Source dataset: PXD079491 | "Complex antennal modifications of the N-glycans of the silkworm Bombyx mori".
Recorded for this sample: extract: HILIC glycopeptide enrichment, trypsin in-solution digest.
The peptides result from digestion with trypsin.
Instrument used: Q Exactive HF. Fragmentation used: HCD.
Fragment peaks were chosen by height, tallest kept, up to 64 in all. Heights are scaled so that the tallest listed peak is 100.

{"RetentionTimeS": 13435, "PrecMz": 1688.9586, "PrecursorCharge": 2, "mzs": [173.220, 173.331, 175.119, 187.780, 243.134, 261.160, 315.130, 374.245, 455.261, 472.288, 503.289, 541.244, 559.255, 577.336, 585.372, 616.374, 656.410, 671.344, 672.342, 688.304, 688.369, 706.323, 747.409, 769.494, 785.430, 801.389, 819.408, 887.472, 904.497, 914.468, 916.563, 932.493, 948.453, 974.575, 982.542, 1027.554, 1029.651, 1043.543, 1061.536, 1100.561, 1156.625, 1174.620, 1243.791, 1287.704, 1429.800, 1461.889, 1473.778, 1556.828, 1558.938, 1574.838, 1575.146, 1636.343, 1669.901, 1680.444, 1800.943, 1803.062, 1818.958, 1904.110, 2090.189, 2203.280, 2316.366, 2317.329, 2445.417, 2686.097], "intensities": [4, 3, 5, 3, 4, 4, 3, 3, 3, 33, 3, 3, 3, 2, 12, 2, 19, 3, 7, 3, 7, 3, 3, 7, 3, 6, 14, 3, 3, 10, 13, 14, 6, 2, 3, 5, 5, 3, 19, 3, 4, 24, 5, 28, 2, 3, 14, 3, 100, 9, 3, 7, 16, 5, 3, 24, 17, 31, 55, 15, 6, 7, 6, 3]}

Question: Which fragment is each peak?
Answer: y1 = 175.119, y4 = 472.288, y5 = 585.372, y6 = 656.410, y7 = 769.494, y8 = 916.563, y9 = 1029.651, y13 = 1461.889, y14 = 1558.938, y16 = 1803.062, y17 = 1904.110, y18 = 2090.189, y19 = 2203.280, y20 = 2316.366, y21 = 2445.417, b2 = 261.160, b3 = 374.245, b4 = 503.289, b6 = 688.369, b7 = 819.408, b8 = 932.493, b9 = 1061.536, b10 = 1174.620, b11 = 1287.704, b12 = 1473.778, b13 = 1574.838, b15 = 1818.958, y4-NH3 = 455.261, b6-NH3 = 671.344, b13-H2O = 1556.828, b14-H2O = 1669.901, b15-H2O = 1800.943, a8 = 904.497, prec-NH3^2 = 1680.444, int. LE = 243.134, int. EGQ = 315.130

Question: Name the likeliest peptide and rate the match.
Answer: FLLEGQMIELIWTIMPAFTLIFIALPSLR
Match confidence: 0.99
Runners-up: none found